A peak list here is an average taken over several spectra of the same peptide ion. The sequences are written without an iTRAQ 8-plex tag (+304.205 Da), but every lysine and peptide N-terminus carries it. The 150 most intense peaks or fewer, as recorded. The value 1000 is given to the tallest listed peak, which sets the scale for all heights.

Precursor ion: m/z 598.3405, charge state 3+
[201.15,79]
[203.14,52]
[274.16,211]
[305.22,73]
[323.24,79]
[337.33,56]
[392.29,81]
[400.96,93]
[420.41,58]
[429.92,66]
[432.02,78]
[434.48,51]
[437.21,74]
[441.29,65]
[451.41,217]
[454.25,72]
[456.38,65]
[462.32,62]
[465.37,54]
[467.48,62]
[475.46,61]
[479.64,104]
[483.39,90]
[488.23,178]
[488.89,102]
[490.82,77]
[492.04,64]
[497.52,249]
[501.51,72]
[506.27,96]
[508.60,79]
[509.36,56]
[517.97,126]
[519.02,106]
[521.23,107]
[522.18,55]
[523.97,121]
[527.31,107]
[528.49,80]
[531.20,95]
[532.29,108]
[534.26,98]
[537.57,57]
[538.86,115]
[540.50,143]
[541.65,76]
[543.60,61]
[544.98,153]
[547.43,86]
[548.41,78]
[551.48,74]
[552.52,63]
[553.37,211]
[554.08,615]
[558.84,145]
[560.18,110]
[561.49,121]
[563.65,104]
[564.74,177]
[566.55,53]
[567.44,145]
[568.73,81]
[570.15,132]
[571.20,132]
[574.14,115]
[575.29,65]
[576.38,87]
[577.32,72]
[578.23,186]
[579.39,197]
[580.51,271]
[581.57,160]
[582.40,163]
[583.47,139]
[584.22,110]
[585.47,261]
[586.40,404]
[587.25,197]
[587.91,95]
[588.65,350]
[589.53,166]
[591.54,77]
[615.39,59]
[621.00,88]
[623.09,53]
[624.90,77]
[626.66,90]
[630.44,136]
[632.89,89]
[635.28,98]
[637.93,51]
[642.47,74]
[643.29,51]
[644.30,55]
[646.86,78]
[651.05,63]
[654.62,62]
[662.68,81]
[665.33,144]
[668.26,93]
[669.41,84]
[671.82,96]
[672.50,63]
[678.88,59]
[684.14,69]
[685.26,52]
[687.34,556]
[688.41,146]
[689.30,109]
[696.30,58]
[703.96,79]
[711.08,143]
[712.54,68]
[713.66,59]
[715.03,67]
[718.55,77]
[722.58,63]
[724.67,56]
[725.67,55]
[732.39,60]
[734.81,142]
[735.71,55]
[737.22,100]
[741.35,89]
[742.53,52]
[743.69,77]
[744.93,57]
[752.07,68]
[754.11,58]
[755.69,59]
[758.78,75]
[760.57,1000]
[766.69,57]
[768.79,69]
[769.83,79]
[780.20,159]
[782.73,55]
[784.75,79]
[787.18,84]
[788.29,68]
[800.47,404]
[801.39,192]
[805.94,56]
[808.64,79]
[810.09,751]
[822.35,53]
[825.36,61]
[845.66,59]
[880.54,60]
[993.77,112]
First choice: SSTVNSLIGEQVVR
Certainty: good
PTMs: only the fixed ones
Molecular formula: C69[13C]7H133N22[15N]O26
Intensity explained: 27%
Source protein: Translocase of chloroplast 33, chloroplastic (TOC33, O23680)
Organism: Arabidopsis thaliana
Ion assignments: 274.16 (y_2), 392.29 (b_1), 400.96 (y_7++), 497.52 (b_7++), 554.08 (b_8++), 582.40 (b_9++), 630.44 (y_5), 687.34 (y_6), 688.41 (y_6 M+1), 711.08 (b_11++), 760.57 (b_12++), 800.47 (y_7), 801.39 (y_7 M+1), 810.09 (b_13++), 880.54 (b_6)

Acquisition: The sample under study is from Arabidopsis thaliana. Fragmentation mode: CID. MS2 resolution: low (0.5 m/z tolerance).